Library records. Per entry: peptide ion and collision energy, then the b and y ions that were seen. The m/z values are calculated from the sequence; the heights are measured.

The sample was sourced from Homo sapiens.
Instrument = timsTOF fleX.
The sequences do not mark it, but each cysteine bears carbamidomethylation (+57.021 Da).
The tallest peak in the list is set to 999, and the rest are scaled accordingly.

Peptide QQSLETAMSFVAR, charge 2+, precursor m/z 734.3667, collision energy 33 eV
257.124 531 b2+
344.156 324 b3+
345.224 234 y3+
457.241 241 b4+
492.293 341 y4+
579.325 520 y5+
586.283 217 b5+
687.331 169 b6+
710.365 303 y6+
758.368 258 b7+
781.403 376 y7+
882.450 999 y8+
889.408 124 b8+
976.440 110 b9+
1011.493 551 y9+
1123.509 38 b10+
1124.577 193 y10+
1211.609 455 y11+
1222.577 96 b11+
1339.667 114 y12+

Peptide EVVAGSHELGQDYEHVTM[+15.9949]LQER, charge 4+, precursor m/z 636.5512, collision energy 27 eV
328.187 898 b3+
515.261 999 y8++
661.314 948 y10++
782.857 822 y12++
793.387 152 y6+
811.367 683 y13++
892.456 139 y7+
932.431 847 y15++
979.484 278 b10+
1029.515 341 y8+
1072.987 860 y18++
1158.557 632 y9+

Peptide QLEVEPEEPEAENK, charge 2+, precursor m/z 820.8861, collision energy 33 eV
371.193 139 b3+
470.261 708 b4+
599.304 638 b5+
687.331 999 y6+
954.441 305 b8+
1042.469 513 y9+
1171.511 430 y10+
1270.580 500 y11+
1399.622 583 y12+

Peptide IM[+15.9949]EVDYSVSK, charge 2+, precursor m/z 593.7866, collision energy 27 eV
261.127 718 b2+
390.169 155 b3+
698.336 520 y6+
797.404 661 y7+
926.447 943 y8+
1073.482 999 y9+

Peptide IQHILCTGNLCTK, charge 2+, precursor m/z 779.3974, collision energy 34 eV
379.209 934 b3+
408.191 576 y3+
492.293 673 b4+
521.275 999 y4+
605.377 239 b5+
635.318 358 y5+
692.340 250 y6+
765.408 217 b6+
793.387 119 y7+
953.418 271 y8+
1066.502 228 y9+
1179.586 565 y10+
1316.645 510 y11+

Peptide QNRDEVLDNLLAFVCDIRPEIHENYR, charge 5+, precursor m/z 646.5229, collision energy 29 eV
452.225 175 y3+
485.733 591 b8++
514.237 300 b4+
542.755 633 b9++
581.268 416 y4+
599.297 708 b10++
607.307 575 y9++
643.279 383 b5+
663.849 541 y10++
718.327 191 y5+
721.363 425 y11++
742.348 999 b6+
801.378 741 y12++
850.912 991 y13++
855.432 458 b7+
924.447 450 y14++
959.965 666 y15++
960.453 599 y7+
970.459 358 b8+
1016.507 458 y16++
1057.506 450 y8+
1084.502 75 b9+
1197.586 416 b10+

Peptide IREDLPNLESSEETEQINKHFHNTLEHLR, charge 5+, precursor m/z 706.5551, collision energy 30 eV
399.235 162 b3+
419.725 569 b7++
476.267 999 b8++
514.262 503 b4+
540.788 520 b9++
554.305 495 y4+
583.807 455 y9++
627.346 650 b5+
652.336 487 y10++
716.384 536 y11++
768.436 195 y6+
838.442 463 b7+
882.479 227 y7+
951.526 195 b8+
958.498 503 y15++
992.479 81 b17++
1019.538 73 y8+
1080.568 252 b9+
1138.064 625 y18++
1182.077 536 b20++

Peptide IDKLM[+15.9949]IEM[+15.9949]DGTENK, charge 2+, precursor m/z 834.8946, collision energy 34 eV
470.297 740 b4+
548.267 947 y5+
730.417 999 b6+
939.372 344 y8+
1121.522 379 b9+
1199.492 362 y10+

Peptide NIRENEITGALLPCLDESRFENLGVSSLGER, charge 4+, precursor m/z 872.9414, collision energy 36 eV
514.262 601 b9++
549.781 379 b10++
561.299 481 y5+
606.323 657 b11++
627.321 490 b5+
648.331 500 y6+
662.865 555 b12++
756.363 333 b6+
869.448 638 b7+
897.934 721 y16++
970.495 518 b8+
1027.517 176 b9+
1031.548 435 y10+
1083.018 231 y19++
1098.554 370 b10+
1139.560 999 y20++
1211.638 574 b11+
1260.132 305 y23++
1324.722 92 b12+

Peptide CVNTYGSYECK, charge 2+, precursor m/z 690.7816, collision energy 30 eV
260.106 509 b2+
307.143 672 y2+
374.149 653 b3+
436.186 557 y3+
475.197 423 b4+
599.249 643 y4+
638.260 509 b5+
695.282 845 b6+
743.303 999 y6+
782.314 538 b7+
906.366 720 y7+
1007.414 749 y8+
1121.457 221 y9+